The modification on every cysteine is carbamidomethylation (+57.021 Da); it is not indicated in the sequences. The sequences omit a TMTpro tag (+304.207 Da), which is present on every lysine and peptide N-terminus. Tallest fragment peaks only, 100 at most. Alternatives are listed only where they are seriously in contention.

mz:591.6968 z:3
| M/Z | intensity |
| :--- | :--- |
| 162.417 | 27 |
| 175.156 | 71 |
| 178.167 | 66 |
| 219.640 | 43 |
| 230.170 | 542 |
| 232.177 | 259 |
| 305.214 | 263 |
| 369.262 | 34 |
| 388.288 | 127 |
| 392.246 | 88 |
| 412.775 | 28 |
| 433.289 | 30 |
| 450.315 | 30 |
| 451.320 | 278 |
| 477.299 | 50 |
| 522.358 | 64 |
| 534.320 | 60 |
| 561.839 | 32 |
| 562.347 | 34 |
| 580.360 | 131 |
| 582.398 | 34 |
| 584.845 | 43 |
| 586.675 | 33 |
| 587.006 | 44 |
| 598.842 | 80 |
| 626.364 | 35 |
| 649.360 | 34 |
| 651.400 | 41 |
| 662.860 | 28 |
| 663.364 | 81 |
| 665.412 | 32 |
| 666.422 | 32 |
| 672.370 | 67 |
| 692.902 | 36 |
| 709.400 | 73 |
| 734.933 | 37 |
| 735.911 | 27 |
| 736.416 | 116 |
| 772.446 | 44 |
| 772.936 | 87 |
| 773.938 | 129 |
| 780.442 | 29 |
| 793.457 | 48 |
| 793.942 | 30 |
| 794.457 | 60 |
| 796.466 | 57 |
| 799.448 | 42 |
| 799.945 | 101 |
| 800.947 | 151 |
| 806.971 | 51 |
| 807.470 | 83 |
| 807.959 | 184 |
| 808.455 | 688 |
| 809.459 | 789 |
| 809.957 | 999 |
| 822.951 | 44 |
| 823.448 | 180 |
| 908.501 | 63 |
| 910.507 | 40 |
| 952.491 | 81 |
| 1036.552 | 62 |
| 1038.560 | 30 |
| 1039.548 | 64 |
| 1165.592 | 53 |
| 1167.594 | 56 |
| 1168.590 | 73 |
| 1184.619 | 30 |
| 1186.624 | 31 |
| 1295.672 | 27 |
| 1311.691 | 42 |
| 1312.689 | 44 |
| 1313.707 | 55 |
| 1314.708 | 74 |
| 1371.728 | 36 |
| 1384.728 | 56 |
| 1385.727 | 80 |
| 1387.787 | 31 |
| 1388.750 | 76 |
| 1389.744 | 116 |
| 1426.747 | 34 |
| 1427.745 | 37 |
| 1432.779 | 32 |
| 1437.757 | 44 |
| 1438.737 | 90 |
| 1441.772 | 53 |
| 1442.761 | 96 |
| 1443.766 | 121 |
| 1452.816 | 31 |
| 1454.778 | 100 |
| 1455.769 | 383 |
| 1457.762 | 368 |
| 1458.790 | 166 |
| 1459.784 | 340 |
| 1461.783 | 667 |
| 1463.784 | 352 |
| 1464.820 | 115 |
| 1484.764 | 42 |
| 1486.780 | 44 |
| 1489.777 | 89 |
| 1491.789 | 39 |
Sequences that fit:
  KQQEEAK, 0.90
PTMs: only the fixed ones
Formula: C59[13C]21H136N14[15N]6O23
Theoretical neutral mass: 1772.0614 Da
Explained intensity: 8%
Bonds covered: 6 of 6
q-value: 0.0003
Observed mass: 1772.069 Da
Marked peaks: cleaved tag = 305.21, b1 2+ = 369.26, b2 2+ = 433.29, y1 = 451.32, y2 = 522.36, b4 2+ = 561.84, b5 2+ = 626.36, y3 = 651.40, y4 = 780.44, y5 = 908.50, y6 = 1036.55

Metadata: This sample is of Arabidopsis thaliana origin. Sample conditions: material: seedlings; medium: MS solid medium. Peptides were produced with trypsin as the protease. The spectra come from Q Exactive HF, and fragmentation was by HCD.